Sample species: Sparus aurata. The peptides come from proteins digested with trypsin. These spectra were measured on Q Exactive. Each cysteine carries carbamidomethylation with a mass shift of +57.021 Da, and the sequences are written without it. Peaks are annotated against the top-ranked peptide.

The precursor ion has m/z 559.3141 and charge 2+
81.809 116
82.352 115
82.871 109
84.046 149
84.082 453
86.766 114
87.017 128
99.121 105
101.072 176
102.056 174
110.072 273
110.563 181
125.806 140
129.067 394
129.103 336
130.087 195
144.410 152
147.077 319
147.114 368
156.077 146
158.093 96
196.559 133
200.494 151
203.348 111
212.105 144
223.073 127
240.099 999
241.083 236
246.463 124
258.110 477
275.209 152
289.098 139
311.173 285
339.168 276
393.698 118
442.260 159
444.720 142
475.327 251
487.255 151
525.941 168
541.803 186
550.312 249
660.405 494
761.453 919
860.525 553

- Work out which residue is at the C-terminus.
  That is lysine (K).

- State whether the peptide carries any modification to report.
  None to report.

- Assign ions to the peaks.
  147.114 is y(1) +K, 275.209 is y(2) +K, 475.327 is y(4) +SL, 660.405 is y(6) +GQ, 761.453 is y(7) +T, 860.525 is y(8) +V, 258.110 is b(2) +EQ, 129.103 is y(1)-H2O, 130.087 is y(1)-NH3, 240.099 is b(2)-H2O, 241.083 is b(2)-NH3, 339.168 is b(3)-H2O, 102.056 is a(1), 550.312 is p-H2O++, 84.046 is Imm-E-H2O, 84.082 is Imm-K-NH3, 101.072 is Imm-Q

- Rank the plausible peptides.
  EQVTGQSLKK (confidence 99%)

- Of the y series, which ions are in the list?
  y1, y2, y4, y6, y7 and y8.

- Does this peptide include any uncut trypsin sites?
  Total missed: 1 (after K9).

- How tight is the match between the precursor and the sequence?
  The calculated m/z comes out at 559.3142, for an error of -0.2 ppm.

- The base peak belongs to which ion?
  The peak at m/z 240.099 is the ion b(2)-H2O, which here means the first 2 residues (EQ), charge 1+ after loss of water.